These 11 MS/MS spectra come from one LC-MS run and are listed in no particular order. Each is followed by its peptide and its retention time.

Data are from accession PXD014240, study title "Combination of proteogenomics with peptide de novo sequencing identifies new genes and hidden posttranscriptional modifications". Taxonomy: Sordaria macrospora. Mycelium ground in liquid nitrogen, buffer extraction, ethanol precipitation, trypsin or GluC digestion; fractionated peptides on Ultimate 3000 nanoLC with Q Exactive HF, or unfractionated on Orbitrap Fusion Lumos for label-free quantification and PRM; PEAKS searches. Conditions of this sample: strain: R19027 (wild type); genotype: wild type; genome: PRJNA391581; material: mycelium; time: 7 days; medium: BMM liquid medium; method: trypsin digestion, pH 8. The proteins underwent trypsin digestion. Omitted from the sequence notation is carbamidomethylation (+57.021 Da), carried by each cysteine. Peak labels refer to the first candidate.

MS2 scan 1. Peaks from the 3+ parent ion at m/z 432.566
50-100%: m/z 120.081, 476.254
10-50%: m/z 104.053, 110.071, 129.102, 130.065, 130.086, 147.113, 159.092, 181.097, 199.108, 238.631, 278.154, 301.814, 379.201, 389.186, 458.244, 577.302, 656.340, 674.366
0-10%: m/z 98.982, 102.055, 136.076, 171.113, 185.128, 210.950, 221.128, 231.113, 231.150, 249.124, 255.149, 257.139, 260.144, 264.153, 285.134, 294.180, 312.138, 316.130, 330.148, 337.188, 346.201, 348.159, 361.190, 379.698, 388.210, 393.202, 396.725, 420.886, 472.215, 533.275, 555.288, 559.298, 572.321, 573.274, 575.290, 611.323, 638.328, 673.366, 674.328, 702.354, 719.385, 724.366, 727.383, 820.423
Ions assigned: {"y1 +K": 147.113, "y2 +M": 278.154, "y3 +T": 379.201, "y4 +P": 476.254, "y4²⁺": 238.631, "y5 +T": 577.302, "y6 +F": 724.366, "b2²⁺ +KK": 129.102, "b4 +WE": 572.321, "b5 +F": 719.385, "b9²⁺": 575.290, "y1-NH3": 130.086, "y2-H2O": 260.144, "y3-H2O": 361.190, "y3-H2O²⁺": 181.097, "y4-H2O": 458.244, "b4-NH3": 555.288, "b5-NH3": 702.354, "internal-TP-CO": 171.113, "internal-TP": 199.108, "internal-FT-CO": 221.128, "internal-FT-H2O": 231.113, "internal-FT": 249.124, "internal-PTM-H2O": 312.138, "internal-WE": 316.130, "internal-PTM": 330.148, "imm E": 102.055, "imm M": 104.053, "imm F": 120.081, "imm W": 159.092}
Peptide call: KKWEFTPTMK
Confidence in the match: 0.99
Alternatives: none
tR = 22.8 min

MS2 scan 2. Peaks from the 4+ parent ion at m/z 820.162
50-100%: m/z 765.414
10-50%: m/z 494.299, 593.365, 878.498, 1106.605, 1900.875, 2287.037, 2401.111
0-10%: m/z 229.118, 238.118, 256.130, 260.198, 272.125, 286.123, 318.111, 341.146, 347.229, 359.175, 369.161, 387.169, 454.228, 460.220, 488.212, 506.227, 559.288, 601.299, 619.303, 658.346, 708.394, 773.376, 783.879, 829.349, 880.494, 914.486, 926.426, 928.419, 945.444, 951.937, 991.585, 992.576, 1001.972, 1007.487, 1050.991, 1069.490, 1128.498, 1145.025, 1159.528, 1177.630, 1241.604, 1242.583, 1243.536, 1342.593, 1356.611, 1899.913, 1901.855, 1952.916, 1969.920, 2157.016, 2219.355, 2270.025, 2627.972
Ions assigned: {"y2 +IK": 260.198, "y3 +S": 347.229, "y4 +F": 494.299, "y5 +V": 593.365, "y6 +D": 708.394, "y7 +G": 765.414, "y8 +I": 878.498, "y9 +L": 991.585, "y10 +D": 1106.605, "y11 +A": 1177.630, "b3 +MGP": 286.123, "b4 +T": 387.169, "b9": 945.444, "b11 +VD": 1159.528, "b19": 1969.920, "b20²⁺ +M": 1050.991, "b22 +AD": 2287.037, "b4-H2O": 369.161, "b8-NH3": 829.349, "b9-NH3": 928.419, "b18-NH3²⁺": 926.426, "b19-NH3": 1952.916, "b22-NH3": 2270.025, "a4": 359.175, "internal-DL": 229.118, "internal-GPT-H2O": 238.118, "internal-GPT": 256.130, "internal-GDV": 272.125, "internal-MAD": 318.111, "internal-PTFN": 460.220, "internal-PTFNV": 559.288}
Peptide call: MGPTPTFNVVDKGHTTQGTMADLIGDVFSIK
Confidence in the match: 0.99
Alternatives: none
tR = 86.6 min

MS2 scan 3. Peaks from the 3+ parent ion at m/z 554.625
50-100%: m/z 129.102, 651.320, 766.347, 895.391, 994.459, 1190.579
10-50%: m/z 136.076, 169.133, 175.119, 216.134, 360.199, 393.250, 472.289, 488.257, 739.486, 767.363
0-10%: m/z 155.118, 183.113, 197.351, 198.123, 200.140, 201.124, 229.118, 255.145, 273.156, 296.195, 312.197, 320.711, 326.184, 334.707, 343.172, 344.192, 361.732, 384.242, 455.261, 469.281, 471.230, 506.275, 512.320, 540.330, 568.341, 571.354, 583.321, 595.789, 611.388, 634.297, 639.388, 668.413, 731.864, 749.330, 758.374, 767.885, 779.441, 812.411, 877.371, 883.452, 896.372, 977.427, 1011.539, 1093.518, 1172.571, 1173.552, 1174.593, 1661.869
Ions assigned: {"y1 +R": 175.119, "y3 +GQ": 360.199, "y4 +Q": 488.257, "y5 +Y": 651.320, "y6 +D": 766.347, "y7 +E": 895.391, "y8 +V": 994.459, "y9 +V": 1093.518, "y10 +P": 1190.579, "y10²⁺": 595.789, "y13²⁺ +GSK": 731.864, "b2 +KA": 200.140, "b4 +GS": 344.192, "b5 +K": 472.289, "b7 +PV": 668.413, "b7²⁺": 334.707, "b8²⁺ +V": 384.242, "b10 +ED": 1011.539, "b10²⁺": 506.275, "y3-NH3": 343.172, "y4-NH3": 471.230, "y5-NH3": 634.297, "y6-NH3": 749.330, "y7-H2O": 877.371, "y8-NH3": 977.427, "y10-H2O": 1172.571, "y10-NH3": 1173.552, "y14-H2O²⁺": 758.374, "b2-NH3": 183.113, "b4-H2O": 326.184, "b5-NH3": 455.261, "precursor": 1661.869, "internal-SK-H2O": 198.123, "internal-VE-CO": 201.124, "internal-SK": 216.134, "internal-VE": 229.118, "internal-GSK-H2O": 255.145, "internal-GSK": 273.156, "internal-PVV": 296.195, "imm Y": 136.076}
Peptide call: KAGSKPVVEDYQGQR
Confidence in the match: 0.99
Alternatives: none
tR = 5.6 min

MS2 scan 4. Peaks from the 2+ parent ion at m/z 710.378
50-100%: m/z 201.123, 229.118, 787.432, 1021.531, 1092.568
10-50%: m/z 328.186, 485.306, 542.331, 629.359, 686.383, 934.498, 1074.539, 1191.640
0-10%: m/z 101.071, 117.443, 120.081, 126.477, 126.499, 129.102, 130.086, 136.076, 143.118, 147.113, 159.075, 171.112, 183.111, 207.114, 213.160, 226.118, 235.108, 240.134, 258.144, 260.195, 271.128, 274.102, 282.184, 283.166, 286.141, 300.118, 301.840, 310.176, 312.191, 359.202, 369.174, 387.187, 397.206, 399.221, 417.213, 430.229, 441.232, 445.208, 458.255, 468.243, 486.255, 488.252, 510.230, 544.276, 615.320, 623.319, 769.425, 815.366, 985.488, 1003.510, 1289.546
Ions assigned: {"y1 +K": 147.113, "y2 +L": 260.195, "y4 +PQ": 485.306, "y5 +G": 542.331, "y6 +S": 629.359, "y7 +G": 686.383, "y8 +T": 787.432, "y9 +F": 934.498, "y10 +S": 1021.531, "y11 +A": 1092.568, "y12 +V": 1191.640, "b2 +DL": 229.118, "b3 +V": 328.186, "b4 +A": 399.221, "b5 +S": 486.255, "y1-H2O": 129.102, "y1-NH3": 130.086, "y8-H2O": 769.425, "y10-H2O": 1003.510, "b3-H2O": 310.176, "b5-H2O": 468.243, "a2": 201.123, "internal-VA-CO": 143.118, "internal-AS": 159.075, "internal-VA": 171.112, "internal-SF-CO": 207.114, "internal-LV": 213.160, "internal-PQ": 226.118, "internal-SF": 235.108, "internal-VAS-H2O": 240.134, "internal-VAS": 258.144, "imm Q": 101.071, "imm F": 120.081}
Peptide call: DLVASFTGSGPQLK
Confidence in the match: 0.99
Alternatives: none
tR = 62.2 min

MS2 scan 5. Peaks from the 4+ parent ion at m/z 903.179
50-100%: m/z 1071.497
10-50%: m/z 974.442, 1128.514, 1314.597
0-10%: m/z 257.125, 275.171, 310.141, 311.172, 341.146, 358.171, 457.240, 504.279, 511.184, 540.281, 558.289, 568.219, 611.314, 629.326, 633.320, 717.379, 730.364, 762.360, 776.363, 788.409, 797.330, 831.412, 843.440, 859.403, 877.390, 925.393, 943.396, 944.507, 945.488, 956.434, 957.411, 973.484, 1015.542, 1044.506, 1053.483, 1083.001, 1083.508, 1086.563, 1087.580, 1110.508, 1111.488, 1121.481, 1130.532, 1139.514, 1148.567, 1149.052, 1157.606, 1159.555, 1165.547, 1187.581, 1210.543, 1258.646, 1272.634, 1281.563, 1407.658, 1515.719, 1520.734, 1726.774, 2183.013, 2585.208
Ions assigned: {"y2 +QK": 275.171, "y4 +TQ": 504.279, "y5 +E": 633.320, "y6 +E": 762.360, "y7 +D": 877.390, "y8 +P": 974.442, "y9 +P": 1071.497, "y10 +G": 1128.514, "y11 +W": 1314.597, "b4": 457.240, "b5 +T": 558.289, "b6 +A": 629.326, "b7 +M[Oxidation]": 776.363, "b10 +TFD": 1139.514, "b11 +A": 1210.543, "b20": 2183.013, "b21²⁺ +I": 1148.567, "y8-H2O": 956.434, "y8-NH3": 957.411, "y9-H2O": 1053.483, "y10-H2O": 1110.508, "y10-NH3": 1111.488, "b3-H2O": 311.172, "b5-H2O": 540.281, "b6-H2O": 611.314, "b8-H2O": 859.403, "b20-H2O²⁺": 1083.001, "b20-NH3²⁺": 1083.508, "internal-QQ": 257.125, "internal-PPD": 310.141, "internal-TQQ": 358.171, "internal-M[Oxidation]TFD": 511.184}
Peptide call: VTQQTAM[Oxidation]TFDAAATFFHLANIWGPPDEETQQK
Confidence in the match: 0.99
Alternatives: none
tR = 99.3 min

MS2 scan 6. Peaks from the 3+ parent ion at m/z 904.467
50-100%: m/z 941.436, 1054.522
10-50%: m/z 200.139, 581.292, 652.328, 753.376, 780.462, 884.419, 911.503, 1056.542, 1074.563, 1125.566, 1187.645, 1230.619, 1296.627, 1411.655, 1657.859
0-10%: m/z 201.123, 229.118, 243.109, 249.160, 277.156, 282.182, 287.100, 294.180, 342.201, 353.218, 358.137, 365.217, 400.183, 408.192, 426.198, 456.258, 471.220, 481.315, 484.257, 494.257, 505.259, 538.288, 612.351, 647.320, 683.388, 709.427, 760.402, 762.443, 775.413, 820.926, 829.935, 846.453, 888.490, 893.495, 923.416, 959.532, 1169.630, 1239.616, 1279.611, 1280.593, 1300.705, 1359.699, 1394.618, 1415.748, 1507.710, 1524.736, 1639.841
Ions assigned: {"y2 +FK": 294.180, "y3 +A": 365.217, "y4 +E": 494.257, "y5 +S": 581.292, "y6 +A": 652.328, "y7 +T": 753.376, "y8 +M": 884.419, "y9 +G": 941.436, "y9²⁺": 471.220, "y10 +L": 1054.522, "y11 +A": 1125.566, "y12 +N": 1239.616, "y13 +G": 1296.627, "y14 +D": 1411.655, "y15 +L": 1524.736, "b2 +EV": 229.118, "b7": 709.427, "b8 +A": 780.462, "b9 +M": 911.503, "b9²⁺": 456.258, "b10 +Y": 1074.563, "b11 +L": 1187.645, "b13 +LD": 1415.748, "b16 +GNA": 1657.859, "y2-NH3": 277.156, "y9-H2O": 923.416, "y13-NH3": 1279.611, "y14-NH3": 1394.618, "y15-NH3": 1507.710, "b8-H2O": 762.443, "b9-H2O": 893.495, "b10-H2O": 1056.542, "b11-H2O": 1169.630, "b16-H2O": 1639.841, "b16-NH3²⁺": 820.926, "a2": 201.123, "internal-AK": 200.139, "internal-GNA": 243.109, "internal-PAL": 282.182, "internal-DGN": 287.100, "internal-LLD": 342.201, "internal-PALA": 353.218, "internal-DGNA": 358.137, "internal-LDGN": 400.183, "internal-MYL": 408.192, "internal-PALAM": 484.257, "internal-PALAMY": 647.320}
Peptide call: EVAKPALAMYLLDGNALGMTASEAFK
Confidence in the match: 0.99
Alternatives: none
tR = 92.3 min

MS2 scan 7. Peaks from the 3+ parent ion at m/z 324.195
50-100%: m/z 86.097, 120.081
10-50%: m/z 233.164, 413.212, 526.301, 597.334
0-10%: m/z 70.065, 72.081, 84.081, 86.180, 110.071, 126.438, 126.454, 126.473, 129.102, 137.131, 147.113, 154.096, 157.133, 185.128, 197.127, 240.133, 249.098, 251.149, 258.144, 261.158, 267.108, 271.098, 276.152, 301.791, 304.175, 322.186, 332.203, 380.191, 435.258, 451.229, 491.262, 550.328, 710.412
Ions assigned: {"y1 +K": 147.113, "y2 +E": 276.152, "y3 +H": 413.212, "y4 +L": 526.301, "y5 +A": 597.334, "y6 +L": 710.412, "b2 +IF": 261.158, "y1-H2O": 129.102, "y2-H2O": 258.144, "a2": 233.164, "internal-LA-CO": 157.133, "internal-LA": 185.128, "internal-HE-H2O": 249.098, "internal-LH": 251.149, "internal-HE": 267.108, "internal-ALH": 322.186, "internal-LHE": 380.191, "internal-ALHE": 451.229, "imm K-NH3": 84.081, "imm L/I": 86.097, "imm H": 110.071, "imm F": 120.081}
Peptide call: IFLALHEK
Confidence in the match: 0.99
Alternatives: none
tR = 30.9 min

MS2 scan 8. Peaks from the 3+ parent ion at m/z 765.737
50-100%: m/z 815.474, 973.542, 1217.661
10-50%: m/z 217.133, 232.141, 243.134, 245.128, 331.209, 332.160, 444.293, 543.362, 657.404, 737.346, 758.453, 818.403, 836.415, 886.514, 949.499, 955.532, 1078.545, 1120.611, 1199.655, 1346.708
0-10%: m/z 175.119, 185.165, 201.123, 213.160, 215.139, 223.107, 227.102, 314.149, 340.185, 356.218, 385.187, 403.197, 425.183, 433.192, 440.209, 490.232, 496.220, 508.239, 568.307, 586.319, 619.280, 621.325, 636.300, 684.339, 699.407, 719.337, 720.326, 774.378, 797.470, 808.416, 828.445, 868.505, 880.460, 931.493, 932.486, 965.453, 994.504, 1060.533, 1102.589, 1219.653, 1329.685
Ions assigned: {"y1 +R": 175.119, "y2 +G": 232.141, "y3 +V": 331.209, "y4 +I": 444.293, "y5 +V": 543.362, "y6 +N": 657.404, "y7 +T": 758.453, "y8 +G": 815.474, "y9 +A": 886.514, "y10 +S": 973.542, "y11 +F": 1120.611, "y12 +P": 1217.661, "y13 +E": 1346.708, "b4": 508.239, "b5 +Q": 636.300, "b6 +T": 737.346, "b7 +V": 836.415, "b8 +I": 949.499, "b9 +E": 1078.545, "y8-H2O": 797.470, "y9-H2O": 868.505, "y10-H2O": 955.532, "y12-H2O": 1199.655, "y13-NH3": 1329.685, "b4-H2O": 490.232, "b6-H2O": 719.337, "b6-NH3": 720.326, "b7-H2O": 818.403, "b8-H2O": 931.493, "b9-H2O": 1060.533, "a2": 223.107, "a7": 808.416, "internal-VI-CO": 185.165, "internal-TV": 201.123, "internal-VI": 213.160, "internal-IE-CO": 215.139, "internal-PF-CO": 217.133, "internal-EP": 227.102, "internal-IE": 243.134, "internal-PF": 245.128, "internal-PFS-H2O": 314.149, "internal-PFS": 332.160, "internal-IEP": 340.185, "internal-PFSA": 403.197}
Peptide call: SYKEQTVIEPFSAGTNVIVGR
Confidence in the match: 0.99
Alternatives: none
tR = 58.6 min

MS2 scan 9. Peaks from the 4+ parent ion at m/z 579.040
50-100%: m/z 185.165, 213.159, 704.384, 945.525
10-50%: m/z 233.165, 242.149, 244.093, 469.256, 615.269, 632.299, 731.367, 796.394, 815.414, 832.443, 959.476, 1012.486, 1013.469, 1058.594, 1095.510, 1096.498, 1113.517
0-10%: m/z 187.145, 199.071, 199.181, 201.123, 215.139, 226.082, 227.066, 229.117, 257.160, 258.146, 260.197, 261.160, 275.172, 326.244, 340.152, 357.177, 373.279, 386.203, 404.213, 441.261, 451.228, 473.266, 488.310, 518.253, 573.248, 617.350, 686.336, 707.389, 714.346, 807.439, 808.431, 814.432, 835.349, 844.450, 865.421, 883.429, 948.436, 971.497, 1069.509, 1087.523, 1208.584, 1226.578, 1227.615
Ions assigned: {"y2 +QK": 275.172, "y3 +E": 404.213, "y4 +N": 518.253, "y5 +N": 632.299, "y6 +V": 731.367, "y7 +L": 844.450, "y8 +D": 959.476, "b2 +FL": 261.160, "b4 +AH": 469.256, "b7 +PTE": 796.394, "b8 +S": 883.429, "b10 +ET": 1113.517, "y2-H2O": 257.160, "y2-NH3": 258.146, "y3-H2O": 386.203, "y5-NH3": 615.269, "y6-NH3": 714.346, "y6-H2O²⁺": 357.177, "b8-H2O": 865.421, "b10-H2O": 1095.510, "b11-H2O": 1208.584, "a2": 233.165, "a4": 441.261}
Peptide call: FLAHPTESETLQDLVNNEQK
Confidence in the match: 0.99
Alternatives: none
Probably mixed in: VLLQSEDILK/2 at m/z 579.34, with b2 213.159, y2 260.197, b3 326.244, y3 373.279, y4 488.310, y5 617.350, y6 704.384, y7 832.443, y8 945.525
tR = 53.6 min

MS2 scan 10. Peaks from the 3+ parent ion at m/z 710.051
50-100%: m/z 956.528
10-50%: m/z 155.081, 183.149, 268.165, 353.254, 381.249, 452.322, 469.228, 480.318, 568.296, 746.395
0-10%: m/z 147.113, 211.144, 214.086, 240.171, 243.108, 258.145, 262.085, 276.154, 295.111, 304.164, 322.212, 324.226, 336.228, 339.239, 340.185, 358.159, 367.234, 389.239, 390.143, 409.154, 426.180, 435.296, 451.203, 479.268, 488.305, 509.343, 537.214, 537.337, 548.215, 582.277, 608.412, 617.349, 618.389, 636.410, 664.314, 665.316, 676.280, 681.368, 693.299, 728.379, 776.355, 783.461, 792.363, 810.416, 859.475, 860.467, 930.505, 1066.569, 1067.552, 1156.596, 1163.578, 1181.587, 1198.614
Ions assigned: {"y1 +K": 147.113, "y2 +E": 276.154, "y3 +L": 389.239, "y4 +V": 488.305, "y5 +E": 617.349, "y6 +E": 746.395, "y7 +I": 859.475, "y8 +P": 956.528, "y10 +NQ": 1198.614, "b2 +GP": 155.081, "b3 +L": 268.165, "b4 +L": 381.249, "b5 +V": 480.318, "b6 +G": 537.337, "b7 +V": 636.410, "b9 +FM[Oxidation]": 930.505, "y2-H2O": 258.145, "y6-H2O": 728.379, "y9-H2O": 1066.569, "y9-NH3": 1067.552, "y10-NH3": 1181.587, "b7-H2O": 618.389, "a3": 240.171, "a4": 353.254, "a5": 452.322, "a6": 509.343, "a7": 608.412, "internal-PL-CO": 183.149, "internal-PL": 211.144, "internal-NQ": 243.108, "internal-M[Oxidation]N": 262.085, "internal-FM[Oxidation]": 295.111, "internal-GVF": 304.164, "internal-PLL": 324.226, "internal-PIE": 340.185, "internal-EEV": 358.159, "internal-M[Oxidation]NQ": 390.143, "internal-FM[Oxidation]N": 409.154, "internal-GVFM[Oxidation]": 451.203, "internal-PIEE": 469.228, "internal-FM[Oxidation]NQ": 537.214, "internal-PIEEV": 568.296}
Peptide call: GPLLVGVFM[Oxidation]NQPIEEVLEK
Confidence in the match: 0.99
Alternatives: none
tR = 91.9 min

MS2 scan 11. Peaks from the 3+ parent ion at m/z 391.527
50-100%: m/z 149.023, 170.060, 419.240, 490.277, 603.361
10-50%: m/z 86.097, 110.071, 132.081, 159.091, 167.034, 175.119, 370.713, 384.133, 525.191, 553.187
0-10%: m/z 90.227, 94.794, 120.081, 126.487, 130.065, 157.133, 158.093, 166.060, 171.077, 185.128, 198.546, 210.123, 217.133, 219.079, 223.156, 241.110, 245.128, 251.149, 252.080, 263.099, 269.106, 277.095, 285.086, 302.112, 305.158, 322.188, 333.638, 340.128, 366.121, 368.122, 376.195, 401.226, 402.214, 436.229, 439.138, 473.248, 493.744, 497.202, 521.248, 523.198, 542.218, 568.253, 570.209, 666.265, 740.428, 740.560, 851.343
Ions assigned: {"y1 +R": 175.119, "y2 +F": 322.188, "y3 +P": 419.240, "y3²⁺": 210.123, "y4 +A": 490.277, "y5 +I": 603.361, "y6²⁺ +H": 370.713, "y7²⁺ +M": 436.229, "y8²⁺ +D": 493.744, "b2 +WD": 302.112, "b4 +MH": 570.209, "y1-NH3": 158.093, "y2-NH3": 305.158, "y3-H2O": 401.226, "y3-NH3": 402.214, "y4-NH3": 473.248, "a4": 542.218, "internal-IA-CO": 157.133, "internal-IA": 185.128, "internal-PF-CO": 217.133, "internal-HI-CO": 223.156, "internal-MH-CO": 241.110, "internal-PF": 245.128, "internal-HI": 251.149, "internal-MH": 269.106, "internal-DMH": 384.133, "imm L/I": 86.097, "imm H": 110.071, "imm F": 120.081, "imm W": 159.091}
Peptide call: WDMHIAPFR
Confidence in the match: 0.99
Alternatives: none
tR = 58.2 min